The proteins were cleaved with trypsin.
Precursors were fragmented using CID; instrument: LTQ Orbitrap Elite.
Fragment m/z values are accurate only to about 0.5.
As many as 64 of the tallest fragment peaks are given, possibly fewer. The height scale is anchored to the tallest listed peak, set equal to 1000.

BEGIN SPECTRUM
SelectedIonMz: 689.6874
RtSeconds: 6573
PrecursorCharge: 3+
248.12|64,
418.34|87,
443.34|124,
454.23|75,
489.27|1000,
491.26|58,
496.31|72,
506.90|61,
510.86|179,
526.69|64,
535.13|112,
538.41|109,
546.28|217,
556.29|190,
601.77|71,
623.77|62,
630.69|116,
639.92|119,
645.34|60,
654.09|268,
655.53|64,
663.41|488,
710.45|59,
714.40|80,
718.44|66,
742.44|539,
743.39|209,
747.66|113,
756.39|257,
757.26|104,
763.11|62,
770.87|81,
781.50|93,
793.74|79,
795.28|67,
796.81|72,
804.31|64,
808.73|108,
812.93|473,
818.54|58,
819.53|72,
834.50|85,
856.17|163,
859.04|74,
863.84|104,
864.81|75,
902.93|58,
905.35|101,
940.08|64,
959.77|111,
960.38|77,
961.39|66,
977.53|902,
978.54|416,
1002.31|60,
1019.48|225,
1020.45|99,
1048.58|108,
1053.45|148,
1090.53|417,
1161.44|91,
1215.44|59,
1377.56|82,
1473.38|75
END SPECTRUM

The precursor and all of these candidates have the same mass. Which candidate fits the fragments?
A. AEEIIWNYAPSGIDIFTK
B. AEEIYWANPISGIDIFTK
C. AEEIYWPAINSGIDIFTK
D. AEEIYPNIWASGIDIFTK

A - AEEIIWNYAPSGIDIFTK.

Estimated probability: 0.99
Annotation: y2 248.12; b4 443.34; y9++ 489.27; y4-NH3 491.26; b5 556.29; y12++ 663.41; y6-H2O 718.44; b6 742.44; b6 isotope 743.39; y13++ 756.39; y14++ 812.93; y9 977.53; y9 isotope 978.54; b8 1019.48; b8 isotope 1020.45; y10 1048.58; b9 1090.53